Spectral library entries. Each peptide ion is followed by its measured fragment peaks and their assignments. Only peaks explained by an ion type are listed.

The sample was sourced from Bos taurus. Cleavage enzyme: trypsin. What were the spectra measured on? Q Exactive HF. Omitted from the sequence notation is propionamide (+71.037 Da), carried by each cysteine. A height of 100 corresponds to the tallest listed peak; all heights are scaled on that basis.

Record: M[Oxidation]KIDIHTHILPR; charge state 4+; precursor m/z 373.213
```text
110.071 47 immonium H
175.119 52 y(1)
212.139 9 b(2)-CH4SO
255.146 13 y(2)-NH3
272.171 100 y(2)
291.840 8 y(7)+++
329.533 24 y(8)+++
368.727 14 y(6)++
385.255 43 y(3)
428.250 16 y(7)-H2O++
437.252 15 y(7)++
496.751 11 b(8)++
498.340 20 y(4)
504.250 18 b(4)
551.307 9 y(9)++
635.396 8 y(5)
```
Conf.: confident, 99%

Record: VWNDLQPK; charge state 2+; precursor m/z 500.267
```text
70.066 32 immonium P
72.081 100 immonium V
84.045 11 immonium Q-NH3
84.081 12 immonium K-NH3
86.097 48 immonium L/I
87.055 7 immonium N
101.071 11 immonium Q
129.102 14 y(1)-H2O
147.113 13 y(1)
159.091 20 immonium W
226.154 8 y(2)-H2O
230.076 10 int. ND
244.165 51 y(2)
258.161 41 a(2)
286.154 23 b(2)
343.160 21 int. NDL
355.199 8 y(3)-NH3
442.218 15 y(7)-NH3++
485.309 16 y(4)
600.334 10 y(5)
714.376 52 y(6)
900.457 11 y(7)
```
Conf.: confident, 99%